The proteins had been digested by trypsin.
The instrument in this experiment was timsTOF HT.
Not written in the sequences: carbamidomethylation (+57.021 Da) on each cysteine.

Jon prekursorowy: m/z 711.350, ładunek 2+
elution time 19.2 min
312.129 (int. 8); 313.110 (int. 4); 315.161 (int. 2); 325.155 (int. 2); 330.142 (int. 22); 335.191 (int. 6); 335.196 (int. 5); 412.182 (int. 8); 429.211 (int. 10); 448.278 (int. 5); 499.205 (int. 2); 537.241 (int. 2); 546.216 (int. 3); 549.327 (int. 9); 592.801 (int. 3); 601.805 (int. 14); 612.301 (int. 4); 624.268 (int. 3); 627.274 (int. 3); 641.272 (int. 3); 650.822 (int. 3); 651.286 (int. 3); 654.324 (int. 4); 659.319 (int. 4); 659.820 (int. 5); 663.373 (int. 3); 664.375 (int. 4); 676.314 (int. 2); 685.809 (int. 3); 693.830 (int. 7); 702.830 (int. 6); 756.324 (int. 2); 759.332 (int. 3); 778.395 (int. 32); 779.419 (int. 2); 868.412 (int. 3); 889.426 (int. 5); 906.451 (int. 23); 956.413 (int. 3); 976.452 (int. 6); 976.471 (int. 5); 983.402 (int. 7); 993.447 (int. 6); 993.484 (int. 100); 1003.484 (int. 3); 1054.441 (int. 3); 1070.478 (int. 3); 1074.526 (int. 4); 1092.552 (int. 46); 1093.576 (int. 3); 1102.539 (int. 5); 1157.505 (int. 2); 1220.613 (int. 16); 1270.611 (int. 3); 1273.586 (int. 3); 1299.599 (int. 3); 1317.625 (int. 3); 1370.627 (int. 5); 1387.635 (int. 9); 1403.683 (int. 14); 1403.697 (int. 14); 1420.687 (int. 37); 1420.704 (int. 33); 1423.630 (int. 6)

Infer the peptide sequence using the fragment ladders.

The uncharged mass of the precursor at m/z 711.350 (2+) is 1420.685 Da.

The y series goes from the C-terminus, and its starting value is water plus a proton (19.018):
y ion 335.191: +316.173 = an open gap
y ion 448.278: +113.087 = L/I
y ion 549.327: +101.049 = T
y ion 663.373: +114.046 = N
y ion 778.395: +115.022 = D
y ion 906.451: +128.056 = Q
y ion 993.484: +87.033 = S
y ion 1092.552: +99.068 = V
y ion 1220.613: +128.061 = Q
The whole peptide (MH+) lies 201.08 above the last y ion, matching a gap (could be N + S, in either order)

b fragments, read from the N-terminus, starting with one proton (1.007):
b ion 330.142: +329.135 = an open gap
b ion 429.211: +99.069 = V
b ion 759.332: +330.121 = an open gap

Reading, N- to C-terminus: (201.08 Da)QVSQDNTL(316.173 Da) (unresolved stretches are given as masses). Any L could be I.

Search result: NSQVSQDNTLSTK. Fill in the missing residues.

201.08 = NS (calculated 201.075)
316.173 = STK (calculated 316.175)
Peptide mass: 1420.679 Da (calculated).

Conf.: 0.99
Peak identities: y3 335.19; y4 448.28; y5 549.33; y6 663.37; y7 778.40; y8 906.45; y9 993.48; y10 1092.55; y11 1220.61; y12 2+ 654.32; b3 330.14; b4 429.21; b7 759.33; y8-NH3 889.43; y9-NH3 976.45; y10-H2O 1074.53; y11-H2O 2+ 601.81; b3-H2O 312.13; b3-NH3 313.11; b4-NH3 412.18; b6-NH3 627.27; b9-H2O 956.41; b10-NH3 1070.48; b11-NH3 1157.51; precursor-NH3 2+ 702.83